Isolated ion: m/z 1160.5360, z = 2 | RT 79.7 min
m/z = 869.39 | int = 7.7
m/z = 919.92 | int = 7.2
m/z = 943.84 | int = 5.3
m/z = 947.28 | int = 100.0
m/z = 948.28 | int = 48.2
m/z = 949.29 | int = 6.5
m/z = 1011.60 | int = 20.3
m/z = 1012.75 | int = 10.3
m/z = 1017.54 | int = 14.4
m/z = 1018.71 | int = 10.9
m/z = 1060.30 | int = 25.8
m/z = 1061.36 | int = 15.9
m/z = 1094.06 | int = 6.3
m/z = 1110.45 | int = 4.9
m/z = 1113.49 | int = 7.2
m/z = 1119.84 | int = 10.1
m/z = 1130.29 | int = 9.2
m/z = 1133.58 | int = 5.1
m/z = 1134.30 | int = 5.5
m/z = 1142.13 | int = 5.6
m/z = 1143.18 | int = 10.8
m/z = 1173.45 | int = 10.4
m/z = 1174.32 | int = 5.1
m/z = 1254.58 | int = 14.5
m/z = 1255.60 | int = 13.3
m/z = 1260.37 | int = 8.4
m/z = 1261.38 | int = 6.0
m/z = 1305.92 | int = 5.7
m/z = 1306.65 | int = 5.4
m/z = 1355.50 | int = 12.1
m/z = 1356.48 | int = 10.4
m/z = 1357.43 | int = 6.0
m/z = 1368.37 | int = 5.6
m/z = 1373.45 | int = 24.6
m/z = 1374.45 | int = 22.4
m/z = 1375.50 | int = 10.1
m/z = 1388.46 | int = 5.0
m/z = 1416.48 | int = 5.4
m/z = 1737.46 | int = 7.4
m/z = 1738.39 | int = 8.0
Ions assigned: 947.28 is y8, 948.28 is y8 13C, 1060.30 is y9, 1373.45 is b12, 1374.45 is b12 13C, 1061.36 is y9 13C, 1355.50 is b12-H2O, 1173.45 is y10, 1356.48 is b12-H2O 13C, 1130.29 is b10-NH3, 1260.37 is b11, 1261.38 is b11 13C, 1416.48 is y12, 1174.32 is y10 13C
Interpretation: LWASSDDEGWLLPSDAESWR (60%)
Neutral mass: 2319.057 Da

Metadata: Untargeted LC-MS runs of samples labelled Opuntia (prickly pear cactus), in two groups coded E and EndoR that were acquired on different occasions. Proteolytic enzyme: trypsin. These are CID spectra. Fragment m/z values are accurate only to about 0.5.